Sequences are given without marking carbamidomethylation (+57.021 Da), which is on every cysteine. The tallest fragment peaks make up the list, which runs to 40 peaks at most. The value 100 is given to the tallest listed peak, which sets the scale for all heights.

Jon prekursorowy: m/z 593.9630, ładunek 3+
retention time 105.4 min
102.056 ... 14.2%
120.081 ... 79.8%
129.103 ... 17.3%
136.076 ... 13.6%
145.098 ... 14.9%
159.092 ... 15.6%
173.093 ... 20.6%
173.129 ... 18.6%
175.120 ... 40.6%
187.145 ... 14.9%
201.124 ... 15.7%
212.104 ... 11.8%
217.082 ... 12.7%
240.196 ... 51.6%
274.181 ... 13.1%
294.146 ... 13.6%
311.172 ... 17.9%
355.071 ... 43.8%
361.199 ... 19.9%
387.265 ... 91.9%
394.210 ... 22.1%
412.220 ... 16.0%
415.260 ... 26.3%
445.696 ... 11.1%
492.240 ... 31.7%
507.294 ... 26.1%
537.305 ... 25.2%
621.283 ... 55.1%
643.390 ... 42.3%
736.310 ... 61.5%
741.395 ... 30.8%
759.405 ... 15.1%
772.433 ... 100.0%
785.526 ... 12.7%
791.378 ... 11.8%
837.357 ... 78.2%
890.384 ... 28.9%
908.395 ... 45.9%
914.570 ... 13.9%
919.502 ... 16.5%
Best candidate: NPVTIFSLATN[Deamidated]EMWR (prob. 99%)
Calculated mass: 1778.8662 Da | Error: +0.6 ppm | Source protein: Single-stranded DNA-binding protein, mitochondrial (SSBP1, Q04837) | Position in protein: 52-66 | Protein's organism: Homo sapiens | Order not shown by the fragments: N1-P2, I5-S7
Labelled peaks: 175.120 [y1], 361.199 [y2], 492.240 [y3], 621.283 [y4], 736.310 [y5], 837.357 [y6], 908.395 [y7], 212.104 [b2], 311.172 [b3], 412.220 [b4], 759.405 [b7], 890.384 [y7-H2O], 445.696 [y7-H2O++], 294.146 [b3-NH3], 394.210 [b4-H2O], 507.294 [b5-H2O], 741.395 [b7-H2O], 145.098 [int. AT-CO], 173.093 [int. AT], 173.129 [int. VT-CO], 201.124 [int. VT], 217.082 [int. TN[Deamidated]], 102.056 [Imm-E], 120.081 [Imm-F], 159.092 [Imm-W]

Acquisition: The biological material was derived from Homo sapiens. Recorded for this sample: material: bladder tissue; method: LC-MS/MS, Q Exactive HF. The digesting enzyme was trypsin. Fragment ions were generated by HCD.